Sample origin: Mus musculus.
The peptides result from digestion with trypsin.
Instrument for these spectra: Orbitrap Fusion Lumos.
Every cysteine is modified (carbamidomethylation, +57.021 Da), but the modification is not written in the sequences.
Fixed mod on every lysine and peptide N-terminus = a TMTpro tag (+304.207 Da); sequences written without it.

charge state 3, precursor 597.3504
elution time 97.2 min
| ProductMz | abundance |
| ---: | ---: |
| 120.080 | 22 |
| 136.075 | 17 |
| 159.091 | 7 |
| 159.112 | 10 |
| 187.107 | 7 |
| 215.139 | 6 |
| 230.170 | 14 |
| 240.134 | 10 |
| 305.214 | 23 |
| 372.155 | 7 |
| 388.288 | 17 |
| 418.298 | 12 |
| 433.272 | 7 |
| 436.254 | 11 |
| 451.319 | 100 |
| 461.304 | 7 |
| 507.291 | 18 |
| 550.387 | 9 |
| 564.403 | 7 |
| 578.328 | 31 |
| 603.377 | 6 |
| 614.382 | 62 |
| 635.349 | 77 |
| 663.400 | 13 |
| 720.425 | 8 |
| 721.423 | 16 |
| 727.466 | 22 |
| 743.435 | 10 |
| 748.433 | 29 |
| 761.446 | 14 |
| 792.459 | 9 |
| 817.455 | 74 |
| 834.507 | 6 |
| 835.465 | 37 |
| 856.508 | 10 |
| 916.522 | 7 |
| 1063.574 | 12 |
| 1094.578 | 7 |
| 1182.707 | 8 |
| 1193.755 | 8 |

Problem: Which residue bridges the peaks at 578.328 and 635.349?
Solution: Taking the difference yields 57.021, in agreement with glycine (G), residue mass 57.021.

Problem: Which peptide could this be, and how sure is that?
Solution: MAAGISVELYK
Match probability: 99%
Competing matches: none found

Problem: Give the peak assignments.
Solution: 451.319 [y1]; 614.382 [y2]; 727.466 [y3]; 856.508 [y4]; 436.254 [b1]; 507.291 [b2]; 578.328 [b3]; 635.349 [b4]; 748.433 [b5]; 835.465 [b6]; 1063.574 [b8]; 817.455 [b6-H2O]; 916.522 [b7-H2O]; 159.112 [int(SV-CO)]; 187.107 [int(SV)]; 136.075 [imm Y]; 305.214 [tag ion]